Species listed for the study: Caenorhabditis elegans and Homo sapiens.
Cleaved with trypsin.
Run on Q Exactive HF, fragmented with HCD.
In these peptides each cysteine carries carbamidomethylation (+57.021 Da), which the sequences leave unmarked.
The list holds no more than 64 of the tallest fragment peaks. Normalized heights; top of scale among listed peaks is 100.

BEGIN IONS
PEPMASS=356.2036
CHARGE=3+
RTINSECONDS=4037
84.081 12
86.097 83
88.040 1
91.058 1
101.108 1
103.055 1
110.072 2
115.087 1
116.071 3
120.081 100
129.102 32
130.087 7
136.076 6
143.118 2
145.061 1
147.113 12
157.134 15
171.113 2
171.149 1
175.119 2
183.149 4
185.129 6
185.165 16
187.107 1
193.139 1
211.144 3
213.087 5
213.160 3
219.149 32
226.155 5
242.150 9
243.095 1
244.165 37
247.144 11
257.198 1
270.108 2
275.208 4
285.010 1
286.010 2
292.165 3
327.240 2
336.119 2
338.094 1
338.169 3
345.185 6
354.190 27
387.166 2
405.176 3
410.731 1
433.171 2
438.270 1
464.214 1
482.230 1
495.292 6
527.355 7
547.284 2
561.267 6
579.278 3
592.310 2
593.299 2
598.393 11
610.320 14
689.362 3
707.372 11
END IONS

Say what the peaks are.
147.113 → y1
275.208 → y2
438.270 → y3
495.292 → y4
610.320 → y5
707.372 → y6
354.190 → y6^2
410.731 → y7^2
247.144 → b2
129.102 → y1-H2O
130.087 → y1-NH3
257.198 → y2-H2O
593.299 → y5-NH3
219.149 → a2
183.149 → internal LP-CO
185.165 → internal VL-CO
211.144 → internal LP
213.087 → internal PN(+0.98)
213.160 → internal VL
270.108 → internal PN(+0.98)G
292.165 → internal YK
336.119 → internal N(+0.98)GY
433.171 → internal PN(+0.98)GY
464.214 → internal N(+0.98)GYK
561.267 → internal PN(+0.98)GYK
84.081 → immonium K-NH3
86.097 → immonium L/I
101.108 → immonium K
120.081 → immonium F
136.076 → immonium Y

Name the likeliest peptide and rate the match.
FVLPN(+0.98)GYKK (0.99)

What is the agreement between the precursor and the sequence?
Expected m/z 356.2026; deviation +2.9 ppm.

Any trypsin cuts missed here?
The peptide has 1, after K8.

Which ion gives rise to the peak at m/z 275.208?
The ion observed at m/z 275.208 is y2. It represents the last 2 residues (KK), charge 1+.

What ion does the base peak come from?
The peak at m/z 120.081 comes from immonium F, that is, the immonium ion of phenylalanine.